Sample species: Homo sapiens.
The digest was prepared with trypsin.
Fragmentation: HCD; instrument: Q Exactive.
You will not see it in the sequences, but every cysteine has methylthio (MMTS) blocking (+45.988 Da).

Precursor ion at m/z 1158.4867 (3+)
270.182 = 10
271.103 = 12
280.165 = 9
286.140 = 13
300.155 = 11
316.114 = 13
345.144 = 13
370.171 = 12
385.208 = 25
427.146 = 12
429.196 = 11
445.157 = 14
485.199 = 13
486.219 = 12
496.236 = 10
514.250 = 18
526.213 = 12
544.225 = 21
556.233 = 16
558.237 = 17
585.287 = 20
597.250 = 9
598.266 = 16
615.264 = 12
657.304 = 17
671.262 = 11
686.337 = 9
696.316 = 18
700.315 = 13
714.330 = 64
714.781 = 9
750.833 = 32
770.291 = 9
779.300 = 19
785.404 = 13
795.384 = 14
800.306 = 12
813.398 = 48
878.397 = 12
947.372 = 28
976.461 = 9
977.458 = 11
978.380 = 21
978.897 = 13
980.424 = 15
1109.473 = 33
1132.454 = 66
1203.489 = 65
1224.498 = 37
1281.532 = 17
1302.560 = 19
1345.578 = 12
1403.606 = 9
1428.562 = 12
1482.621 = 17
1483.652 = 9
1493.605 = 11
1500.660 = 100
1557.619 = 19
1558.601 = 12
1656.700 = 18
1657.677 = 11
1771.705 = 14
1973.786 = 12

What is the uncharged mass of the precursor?
First m/z − 1.00728, then × 3: 3472.438 Da.

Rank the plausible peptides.
TEDSIRDYEDGM(+15.99)EVDTTPTVAGQFEDADVDH
Probability: 99%
Runners-up: -

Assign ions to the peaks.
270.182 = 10 n/a
271.103 = 12 y(2)
280.165 = 9 n/a
286.140 = 13 int. ADV
300.155 = 11 int. TTP
316.114 = 13 int. EDA
345.144 = 13 n/a
370.171 = 12 y(3)
385.208 = 25 n/a
427.146 = 12 n/a
429.196 = 11 n/a
445.157 = 14 n/a
485.199 = 13 y(4)
486.219 = 12 n/a
496.236 = 10 n/a
514.250 = 18 n/a
526.213 = 12 n/a
544.225 = 21 n/a
556.233 = 16 y(5)
558.237 = 17 n/a
585.287 = 20 n/a
597.250 = 9 n/a
598.266 = 16 n/a
615.264 = 12 n/a
657.304 = 17 n/a
671.262 = 11 y(6)
686.337 = 9 n/a
696.316 = 18 n/a
700.315 = 13 n/a
714.330 = 64 n/a
714.781 = 9 b(12) 2+
750.833 = 32 y(14) 2+
770.291 = 9 b(13)-H2O 2+
779.300 = 19 b(13) 2+
785.404 = 13 n/a
795.384 = 14 n/a
800.306 = 12 y(7)
813.398 = 48 n/a
878.397 = 12 n/a
947.372 = 28 y(8)
976.461 = 9 n/a
977.458 = 11 n/a
978.380 = 21 n/a
978.897 = 13 n/a
980.424 = 15 b(8)
1109.473 = 33 b(9)
1132.454 = 66 y(10)
1203.489 = 65 y(11)
1224.498 = 37 b(10)
1281.532 = 17 b(11)
1302.560 = 19 y(12)
1345.578 = 12 n/a
1403.606 = 9 y(13)
1428.562 = 12 b(12)
1482.621 = 17 n/a
1483.652 = 9 n/a
1493.605 = 11 b(13)-CH4SO
1500.660 = 100 y(14)
1557.619 = 19 n/a
1558.601 = 12 n/a
1656.700 = 18 n/a
1657.677 = 11 n/a
1771.705 = 14 b(15)
1973.786 = 12 b(17)